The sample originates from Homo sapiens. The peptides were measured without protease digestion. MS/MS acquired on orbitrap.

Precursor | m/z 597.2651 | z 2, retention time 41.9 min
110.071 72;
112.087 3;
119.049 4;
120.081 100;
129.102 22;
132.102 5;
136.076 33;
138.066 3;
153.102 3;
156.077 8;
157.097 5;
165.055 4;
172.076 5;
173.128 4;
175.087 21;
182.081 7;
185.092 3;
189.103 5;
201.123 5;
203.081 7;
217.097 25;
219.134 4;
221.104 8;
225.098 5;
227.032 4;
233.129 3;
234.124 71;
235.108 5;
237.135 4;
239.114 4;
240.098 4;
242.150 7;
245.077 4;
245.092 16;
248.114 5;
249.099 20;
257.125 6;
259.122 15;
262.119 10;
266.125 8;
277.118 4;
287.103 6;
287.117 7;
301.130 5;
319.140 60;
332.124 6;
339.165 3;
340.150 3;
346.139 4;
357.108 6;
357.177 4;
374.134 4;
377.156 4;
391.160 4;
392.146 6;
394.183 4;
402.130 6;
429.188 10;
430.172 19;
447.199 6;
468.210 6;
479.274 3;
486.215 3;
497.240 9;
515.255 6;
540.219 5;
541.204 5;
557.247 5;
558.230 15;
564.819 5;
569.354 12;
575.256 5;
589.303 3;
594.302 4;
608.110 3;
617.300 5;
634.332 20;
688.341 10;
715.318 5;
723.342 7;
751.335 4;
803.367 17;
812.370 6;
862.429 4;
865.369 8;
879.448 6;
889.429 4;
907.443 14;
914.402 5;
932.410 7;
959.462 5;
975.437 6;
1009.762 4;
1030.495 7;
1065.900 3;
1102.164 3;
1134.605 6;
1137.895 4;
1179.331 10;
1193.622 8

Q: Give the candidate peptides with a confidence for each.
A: NFEDLQQHY
Confidence: very strong

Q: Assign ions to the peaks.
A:
110.071 → immonium H
120.081 → immonium F
136.076 → immonium Y
182.081 → y1+
234.124 → a2+
242.150 → int. LQ
245.077 → int. ED
245.092 → b2-NH3+
257.125 → int. QQ
262.119 → b2+
266.125 → int. QH
277.118 → int. FE
301.130 → y2-H2O+
319.140 → y2+
357.177 → int. DLQ
374.134 → b3-NH3+
391.160 → b3+
392.146 → int. FED
394.183 → int. QQH
429.188 → y3-H2O+
430.172 → y3-NH3+
447.199 → y3+
557.247 → y4-H2O+
558.230 → y4-NH3+
575.256 → y4+
688.341 → y5+
803.367 → y6+
914.402 → y7-H2O+
932.410 → y7+

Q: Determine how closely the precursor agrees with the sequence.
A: The error is +0.6 ppm, given a calculated m/z of 597.2647.

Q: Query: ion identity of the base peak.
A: m/z 120.081 is assigned as immonium F, that is, the immonium ion of phenylalanine.

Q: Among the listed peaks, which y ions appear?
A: y1, y2, y3, y4, y5, y6 and y7.

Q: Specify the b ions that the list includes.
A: b2 and b3.